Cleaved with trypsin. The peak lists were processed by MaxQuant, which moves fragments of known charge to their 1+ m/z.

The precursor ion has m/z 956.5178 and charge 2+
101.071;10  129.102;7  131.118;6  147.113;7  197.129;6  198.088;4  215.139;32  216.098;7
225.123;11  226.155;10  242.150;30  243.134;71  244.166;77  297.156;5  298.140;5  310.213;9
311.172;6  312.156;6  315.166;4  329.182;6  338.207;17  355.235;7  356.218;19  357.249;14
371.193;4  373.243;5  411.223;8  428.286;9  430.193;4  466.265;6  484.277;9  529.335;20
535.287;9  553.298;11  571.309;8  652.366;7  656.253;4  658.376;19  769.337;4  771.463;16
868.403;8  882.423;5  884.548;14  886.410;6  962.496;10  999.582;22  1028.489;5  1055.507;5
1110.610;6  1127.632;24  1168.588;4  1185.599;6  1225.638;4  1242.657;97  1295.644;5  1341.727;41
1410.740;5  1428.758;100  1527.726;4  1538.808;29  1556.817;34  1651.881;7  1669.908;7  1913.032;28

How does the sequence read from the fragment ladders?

Precursor record: m/z 956.5178 | charge 2+ | neutral mass 1911.021 Da.

Series: y; read from: C-terminus; start: water plus a proton (19.018):
y1 147.113: +128.095 = K
y2 244.166: +97.053 = P
y3 357.249: +113.083 = L/I
y4 428.286: +71.037 = A
y5 529.335: +101.049 = T
y6 658.376: +129.041 = E
y7 771.463: +113.087 = L/I
y8 884.548: +113.085 = L/I
y10 1127.632: +243.084 = a gap that may be D + Q, or E + N, or G + W (this step gives no order)
y11 1242.657: +115.025 = D
y12 1341.727: +99.070 = V
y13 1428.758: +87.031 = S
y14 1556.817: +128.059 = Q
y15 1669.908: +113.091 = L/I
From the final y ion to the whole peptide (MH+): 242.12 = a gap that may be E + L/I, or K + N, or N + Q (this step gives no order)

b ions in order from the N-terminus, measured from a proton (1.007):
b2 243.134: +242.127 = a gap that may be E + L/I, or K + N (this step gives no order)
b3 356.218: +113.084 = L/I
b4 484.277: +128.059 = Q
b5 571.309: +87.032 = S
b ion 1028.489: +457.180 = an unread stretch

Together the steps give [242.127 Da]LQSVD[243.084 Da]LLETALPK, with each open stretch written as its mass. Leu and Ile weigh the same, so both are written L.

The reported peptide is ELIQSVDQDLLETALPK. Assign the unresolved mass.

- EL: calculated 242.127, observed 242.127
- QD: calculated 243.086, observed 243.084
Whole peptide: calculated 1911.020 Da, measured 1911.021.

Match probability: 99%
Marked peaks: 1428.758 = y13+, 1242.657 = y11+, 244.166 = y2+, 243.134 = b2+, 1341.727 = y12+, 1556.817 = y14+, 215.139 = a2+, 242.150 = int(IQ), 1538.808 = y14-H2O+, 1127.632 = y10+, 529.335 = y5+, 658.376 = y6+, 356.218 = b3+, 338.207 = b3-H2O+, 771.463 = y7+, 884.548 = y8+, 357.249 = y3+, 553.298 = b5-H2O+, 225.123 = b2-H2O+, 101.071 = imm. Q, 226.155 = y2-H2O+, 484.277 = b4+, 428.286 = y4+, 571.309 = b5+, 652.366 = b6-H2O+, 1669.908 = y15+, 147.113 = y1+, 355.235 = int(LIQ), 1651.881 = y15-H2O+, 129.102 = y1-H2O+, 216.098 = int(QS), 329.182 = int(IQS), 1110.610 = y10-NH3+, 311.172 = int(IQS-H2O), 466.265 = b4-H2O+, 1410.740 = y13-H2O+, 1028.489 = b9+, 297.156 = int(QSV-H2O), 430.193 = int(QSVD), 198.088 = int(QS-H2O), 315.166 = int(QSV), 1225.638 = y11-NH3+